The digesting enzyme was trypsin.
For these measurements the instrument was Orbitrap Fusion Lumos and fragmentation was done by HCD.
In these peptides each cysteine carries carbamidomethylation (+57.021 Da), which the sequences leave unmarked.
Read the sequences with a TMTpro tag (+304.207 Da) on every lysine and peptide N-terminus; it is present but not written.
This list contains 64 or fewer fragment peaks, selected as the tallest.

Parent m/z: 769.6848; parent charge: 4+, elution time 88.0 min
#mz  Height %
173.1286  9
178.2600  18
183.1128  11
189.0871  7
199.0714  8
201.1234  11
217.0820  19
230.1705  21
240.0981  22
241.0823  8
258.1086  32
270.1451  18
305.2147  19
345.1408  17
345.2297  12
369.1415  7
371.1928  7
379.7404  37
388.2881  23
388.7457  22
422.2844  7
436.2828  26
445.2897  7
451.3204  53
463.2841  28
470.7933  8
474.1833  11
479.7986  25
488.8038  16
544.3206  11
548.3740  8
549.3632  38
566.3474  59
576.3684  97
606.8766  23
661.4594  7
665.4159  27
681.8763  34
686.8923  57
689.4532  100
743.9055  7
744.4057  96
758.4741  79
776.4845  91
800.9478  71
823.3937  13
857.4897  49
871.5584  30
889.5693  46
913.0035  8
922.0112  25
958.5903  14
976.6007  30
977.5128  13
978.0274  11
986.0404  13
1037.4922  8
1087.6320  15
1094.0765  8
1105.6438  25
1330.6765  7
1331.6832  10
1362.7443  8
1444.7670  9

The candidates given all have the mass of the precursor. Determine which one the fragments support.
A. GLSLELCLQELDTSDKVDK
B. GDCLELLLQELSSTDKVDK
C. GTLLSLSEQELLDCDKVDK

C, peptide GTLLSLSEQELLDCDKVDK.

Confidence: firm, 99%
Ion assignments: [(173.1286, "int(LS-CO)"), (183.1128, "int(LS-H2O)"), (189.0871, "int(SE-CO)"), (199.0714, "int(SE-H2O)"), (201.1234, "int(LS)"), (217.0820, "int(SE)"), (240.0981, "int(EQ-H2O)"), (258.1086, "int(EQ)"), (305.2147, "intact tag"), (345.1408, "int(SEQ)"), (371.1928, "int(QEL)"), (451.3204, "y1"), (463.2841, "b2"), (474.1833, "int(SEQE)"), (548.3740, "a3"), (549.3632, "y4++"), (566.3474, "y2"), (576.3684, "b3"), (606.8766, "y5++"), (661.4594, "a4"), (665.4159, "y3"), (686.8923, "y6++"), (689.4532, "b4"), (744.4057, "y7++"), (758.4741, "b5-H2O"), (776.4845, "b5"), (800.9478, "y8++"), (823.3937, "int(DCDK)"), (857.4897, "y9++"), (871.5584, "b6-H2O"), (889.5693, "b6"), (913.0035, "y10-H2O++"), (922.0112, "y10++"), (958.5903, "b7-H2O"), (976.6007, "b7"), (986.0404, "y11++"), (1087.6320, "b8-H2O"), (1094.0765, "y13++"), (1105.6438, "b8"), (1362.7443, "b10")]